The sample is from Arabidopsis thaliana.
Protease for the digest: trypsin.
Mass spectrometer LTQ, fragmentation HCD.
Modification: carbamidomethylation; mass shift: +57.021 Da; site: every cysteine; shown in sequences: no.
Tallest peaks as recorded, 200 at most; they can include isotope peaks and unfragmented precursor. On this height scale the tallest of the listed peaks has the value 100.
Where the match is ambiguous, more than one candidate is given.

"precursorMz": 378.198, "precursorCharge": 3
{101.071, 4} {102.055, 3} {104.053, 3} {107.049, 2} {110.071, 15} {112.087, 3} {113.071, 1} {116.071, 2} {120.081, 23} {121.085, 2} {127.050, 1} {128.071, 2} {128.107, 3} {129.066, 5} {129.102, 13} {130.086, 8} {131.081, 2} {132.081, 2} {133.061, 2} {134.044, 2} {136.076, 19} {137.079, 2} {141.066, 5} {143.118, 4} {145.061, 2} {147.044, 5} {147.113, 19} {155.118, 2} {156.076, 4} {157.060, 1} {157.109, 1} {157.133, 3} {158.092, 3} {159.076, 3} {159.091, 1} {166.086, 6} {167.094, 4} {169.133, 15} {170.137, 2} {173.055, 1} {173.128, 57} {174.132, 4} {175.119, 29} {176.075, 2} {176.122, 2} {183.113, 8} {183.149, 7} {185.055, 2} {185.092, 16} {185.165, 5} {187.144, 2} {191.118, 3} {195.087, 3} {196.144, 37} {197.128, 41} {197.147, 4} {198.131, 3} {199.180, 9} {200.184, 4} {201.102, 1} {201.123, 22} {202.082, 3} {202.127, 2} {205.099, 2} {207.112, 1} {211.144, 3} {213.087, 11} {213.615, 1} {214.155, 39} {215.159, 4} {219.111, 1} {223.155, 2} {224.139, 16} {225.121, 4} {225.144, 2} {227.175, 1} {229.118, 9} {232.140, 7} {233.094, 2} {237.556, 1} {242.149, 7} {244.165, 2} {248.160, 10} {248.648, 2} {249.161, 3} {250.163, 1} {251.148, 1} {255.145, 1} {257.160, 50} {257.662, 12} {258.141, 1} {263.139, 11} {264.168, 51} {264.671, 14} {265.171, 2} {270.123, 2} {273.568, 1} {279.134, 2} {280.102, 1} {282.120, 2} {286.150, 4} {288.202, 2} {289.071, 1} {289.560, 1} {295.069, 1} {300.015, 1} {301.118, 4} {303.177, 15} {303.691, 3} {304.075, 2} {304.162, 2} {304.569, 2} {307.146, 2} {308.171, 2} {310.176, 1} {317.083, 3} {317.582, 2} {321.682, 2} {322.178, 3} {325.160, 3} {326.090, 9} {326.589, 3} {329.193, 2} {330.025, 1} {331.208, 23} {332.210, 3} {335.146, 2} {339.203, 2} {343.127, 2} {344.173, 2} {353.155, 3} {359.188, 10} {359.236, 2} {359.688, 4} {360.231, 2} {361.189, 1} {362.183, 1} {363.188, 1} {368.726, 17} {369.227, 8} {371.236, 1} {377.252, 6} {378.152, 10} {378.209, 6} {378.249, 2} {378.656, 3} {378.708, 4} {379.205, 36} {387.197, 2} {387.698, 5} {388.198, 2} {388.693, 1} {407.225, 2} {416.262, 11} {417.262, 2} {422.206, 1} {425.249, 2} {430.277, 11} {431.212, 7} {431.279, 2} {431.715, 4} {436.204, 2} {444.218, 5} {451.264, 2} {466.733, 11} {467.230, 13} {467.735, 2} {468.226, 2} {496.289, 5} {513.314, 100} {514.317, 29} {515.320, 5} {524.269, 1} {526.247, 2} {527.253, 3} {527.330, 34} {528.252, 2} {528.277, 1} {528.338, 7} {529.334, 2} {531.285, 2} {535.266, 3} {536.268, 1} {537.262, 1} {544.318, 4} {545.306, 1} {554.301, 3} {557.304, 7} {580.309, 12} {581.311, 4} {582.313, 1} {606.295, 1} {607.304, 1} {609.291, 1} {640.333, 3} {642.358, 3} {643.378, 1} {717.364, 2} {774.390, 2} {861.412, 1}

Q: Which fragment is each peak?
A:
y1 +R: 175.12
y2 +E: 304.16
y3 +Y: 467.23
y4 +L: 580.31
y5 +H: 717.36
y6 +G: 774.39
y6^2: 387.70
y7^2 +S: 431.21
y8^2 +A: 466.73
b2 +SI: 201.12
y1-H2O: 157.11
y1-NH3: 158.09
y2-H2O: 286.15
y7-H2O^2: 422.21
b2-H2O: 183.11
b6-H2O: 535.27
a2: 173.13
a3: 244.17
int. SGH: 282.12
int. GHL: 308.17
int. ASGH: 353.16
imm E: 102.06
imm H: 110.07
imm R-NH3: 112.09
imm Y: 136.08
imm Y+i: 137.08
a2+i: 174.13
y1+i: 176.12
b2+i: 202.13
y6^2+i: 388.20
y7^2+i: 431.72
b6-H2O+i: 536.27
y4+i: 581.31
y4+2i: 582.31

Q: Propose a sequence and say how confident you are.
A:
  SIASGHLYER, 99%

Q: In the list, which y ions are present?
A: y1, y2, y3, y4, y5, y6, y7 and y8.

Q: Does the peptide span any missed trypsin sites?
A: Zero.